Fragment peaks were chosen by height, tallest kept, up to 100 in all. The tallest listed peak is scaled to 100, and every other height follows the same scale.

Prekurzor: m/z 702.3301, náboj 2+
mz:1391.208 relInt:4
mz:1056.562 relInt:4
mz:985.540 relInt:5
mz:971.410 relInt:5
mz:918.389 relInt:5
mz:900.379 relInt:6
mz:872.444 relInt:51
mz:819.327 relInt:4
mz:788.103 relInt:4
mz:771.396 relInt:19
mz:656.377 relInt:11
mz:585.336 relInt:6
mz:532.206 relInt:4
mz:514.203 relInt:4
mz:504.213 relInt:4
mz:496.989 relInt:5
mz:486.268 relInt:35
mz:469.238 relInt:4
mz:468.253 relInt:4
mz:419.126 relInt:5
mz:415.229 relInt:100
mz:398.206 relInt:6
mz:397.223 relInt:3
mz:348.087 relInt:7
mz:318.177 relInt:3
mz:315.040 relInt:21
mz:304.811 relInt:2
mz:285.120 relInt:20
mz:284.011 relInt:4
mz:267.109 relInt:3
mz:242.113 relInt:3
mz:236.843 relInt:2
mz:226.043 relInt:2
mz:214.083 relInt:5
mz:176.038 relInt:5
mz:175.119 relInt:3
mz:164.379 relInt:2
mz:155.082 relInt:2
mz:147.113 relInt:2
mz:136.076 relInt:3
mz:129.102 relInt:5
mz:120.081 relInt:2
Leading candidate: [+43.0058]-SGC[+57.0215]ALTDAVAPGNK
Certainty: 0.99
Mods: carbamylation on the N-terminus and carbamidomethylation on C3
Chemical formula: C56H94N18O22S
Monoisotopic mass: 1402.6511 Da
Mass error: -3.9 ppm
Share of listed intensity explained: 72%
Cleavages seen: 10 of 13
Protein match: Ribosome quality control complex subunit TCF25 (TCF25, Q9BQ70)
Observed mass: 1402.646 Da
Peak assignments: 129.102 = y1-H2O; 147.113 = y1; 155.082 = int(PG); 318.177 = y3; 398.206 = y4-NH3; 415.229 = y4; 419.126 = b4; 469.238 = y5-NH3; 486.268 = y5; 514.203 = b5-H2O; 585.336 = y6; 656.377 = y7; 771.396 = y8; 819.327 = b8; 872.444 = y9; 900.379 = b9-H2O; 918.389 = b9; 971.410 = b10-H2O; 985.540 = y10; 1056.562 = y11

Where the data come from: The sample originates from Homo sapiens. Protease: trypsin. The fragmentation method was HCD.